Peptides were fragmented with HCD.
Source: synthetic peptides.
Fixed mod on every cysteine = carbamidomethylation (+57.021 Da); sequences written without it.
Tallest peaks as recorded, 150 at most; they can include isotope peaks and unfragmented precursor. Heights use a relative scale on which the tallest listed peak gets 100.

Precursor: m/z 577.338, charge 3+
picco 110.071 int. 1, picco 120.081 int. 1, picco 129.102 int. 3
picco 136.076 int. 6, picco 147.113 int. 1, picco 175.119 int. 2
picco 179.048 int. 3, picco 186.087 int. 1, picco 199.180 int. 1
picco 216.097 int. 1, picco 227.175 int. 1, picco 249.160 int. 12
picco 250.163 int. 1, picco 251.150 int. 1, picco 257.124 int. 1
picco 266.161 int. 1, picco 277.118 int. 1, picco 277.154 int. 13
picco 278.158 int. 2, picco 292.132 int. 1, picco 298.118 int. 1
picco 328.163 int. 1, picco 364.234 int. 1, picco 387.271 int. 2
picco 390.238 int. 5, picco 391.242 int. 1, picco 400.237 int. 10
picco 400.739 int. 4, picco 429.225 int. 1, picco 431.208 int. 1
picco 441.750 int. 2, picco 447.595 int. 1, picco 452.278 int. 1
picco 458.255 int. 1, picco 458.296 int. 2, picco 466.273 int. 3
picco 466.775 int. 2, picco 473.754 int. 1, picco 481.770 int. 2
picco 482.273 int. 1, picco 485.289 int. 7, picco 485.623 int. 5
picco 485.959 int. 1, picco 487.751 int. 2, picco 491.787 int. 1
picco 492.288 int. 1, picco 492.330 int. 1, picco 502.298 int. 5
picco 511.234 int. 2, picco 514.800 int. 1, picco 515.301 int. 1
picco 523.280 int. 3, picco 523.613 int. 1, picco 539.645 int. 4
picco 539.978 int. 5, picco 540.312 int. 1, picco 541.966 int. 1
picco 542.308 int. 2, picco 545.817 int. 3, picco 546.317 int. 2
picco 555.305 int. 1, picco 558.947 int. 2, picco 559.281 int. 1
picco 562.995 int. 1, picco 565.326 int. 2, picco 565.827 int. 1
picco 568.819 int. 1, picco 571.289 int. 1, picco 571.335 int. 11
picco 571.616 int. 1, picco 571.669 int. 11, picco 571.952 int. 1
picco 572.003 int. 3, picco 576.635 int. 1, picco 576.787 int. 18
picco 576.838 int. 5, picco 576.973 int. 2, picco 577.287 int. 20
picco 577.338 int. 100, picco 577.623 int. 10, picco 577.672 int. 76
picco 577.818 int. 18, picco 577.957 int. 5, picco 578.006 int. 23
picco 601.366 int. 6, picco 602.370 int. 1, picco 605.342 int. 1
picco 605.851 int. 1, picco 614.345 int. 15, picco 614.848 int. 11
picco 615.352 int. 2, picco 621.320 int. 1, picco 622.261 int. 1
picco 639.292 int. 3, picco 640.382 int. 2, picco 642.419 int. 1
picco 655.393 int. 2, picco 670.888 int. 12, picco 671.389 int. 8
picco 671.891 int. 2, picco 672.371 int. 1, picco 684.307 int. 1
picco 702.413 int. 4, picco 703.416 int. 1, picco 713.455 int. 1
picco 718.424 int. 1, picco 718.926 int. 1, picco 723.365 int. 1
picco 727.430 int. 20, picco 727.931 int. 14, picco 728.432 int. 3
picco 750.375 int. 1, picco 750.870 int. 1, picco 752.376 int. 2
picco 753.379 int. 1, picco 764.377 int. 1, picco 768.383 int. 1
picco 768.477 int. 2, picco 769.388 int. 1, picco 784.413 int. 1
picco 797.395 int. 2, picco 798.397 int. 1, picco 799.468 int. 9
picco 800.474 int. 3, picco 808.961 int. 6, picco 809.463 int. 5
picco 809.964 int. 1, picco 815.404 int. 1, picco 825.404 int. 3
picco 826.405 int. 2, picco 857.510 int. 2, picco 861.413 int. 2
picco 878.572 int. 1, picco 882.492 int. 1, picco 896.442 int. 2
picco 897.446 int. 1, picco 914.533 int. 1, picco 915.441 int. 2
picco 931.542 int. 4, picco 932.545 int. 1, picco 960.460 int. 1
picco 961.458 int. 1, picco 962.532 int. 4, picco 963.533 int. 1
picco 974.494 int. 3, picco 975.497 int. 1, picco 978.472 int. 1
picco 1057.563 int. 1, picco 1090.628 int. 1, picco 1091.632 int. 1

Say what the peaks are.
175.119 (y1 +R) | 387.271 (y3 +VL) | 502.298 (y4 +D) | 601.366 (y5 +V) | 702.413 (y6 +T) | 799.468 (y7 +P) | 400.237 (y7^2) | 962.532 (y8 +Y) | 481.770 (y8^2) | 1090.628 (y9 +K) | 545.817 (y9^2) | 614.345 (y10^2 +H) | 670.888 (y11^2 +L) | 447.595 (y11^3) | 727.430 (y12^2 +I) | 485.289 (y12^3) | 808.961 (y13^2 +Y) | 539.645 (y13^3) | 277.154 (b2 +LY) | 390.238 (b3 +I) | 640.382 (b5 +LH) | 768.477 (b6 +K) | 931.542 (b7 +Y) | 466.273 (b7^2) | 514.800 (b8^2 +P) | 565.326 (b9^2 +T) | 672.371 (b11^2 +VD) | 605.342 (y10-18^2) | 718.424 (y12-18^2) | 249.160 (a2) | 571.335 (precursor-18^3) | 577.338 (precursor^3) | 199.180 (int(IL-28)) | 227.175 (int(IL)) | 251.150 (int(LH)) | 266.161 (int(HK)) | 364.234 (int(ILH)) | 429.225 (int(HKY)) | 492.330 (int(ILHK)) | 542.308 (int(LHKY)) | 110.071 (immonium H) | 136.076 (immonium Y) | 250.163 (a2 isotope) | 278.158 (b2 isotope) | 391.242 (b3 isotope) | 400.739 (y7^2 isotope) | 466.775 (b7^2 isotope) | 482.273 (y8^2 isotope) | 485.623 (y12^3 isotope) | 485.959 (y12^3 2nd isotope) | 515.301 (b8^2 isotope) | 539.978 (y13^3 isotope) | 540.312 (y13^3 2nd isotope) | 546.317 (y9^2 isotope) | 565.827 (b9^2 isotope) | 571.669 (precursor-18^3 isotope) | 572.003 (precursor-18^3 2nd isotope) | 577.672 (precursor^3 isotope) | 578.006 (precursor^3 2nd isotope) | 602.370 (y5 isotope) | 614.848 (y10^2 isotope) | 615.352 (y10^2 2nd isotope) | 671.389 (y11^2 isotope) | 671.891 (y11^2 2nd isotope) | 703.416 (y6 isotope) | 718.926 (y12-18^2 isotope) | 727.931 (y12^2 isotope) | 728.432 (y12^2 2nd isotope) | 800.474 (y7 isotope) | 809.463 (y13^2 isotope) | 809.964 (y13^2 2nd isotope) | 932.545 (b7 isotope) | 963.533 (y8 isotope) | 1091.632 (y9 isotope)

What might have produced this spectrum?
  LYILHKYPTVDVLR, probability 99%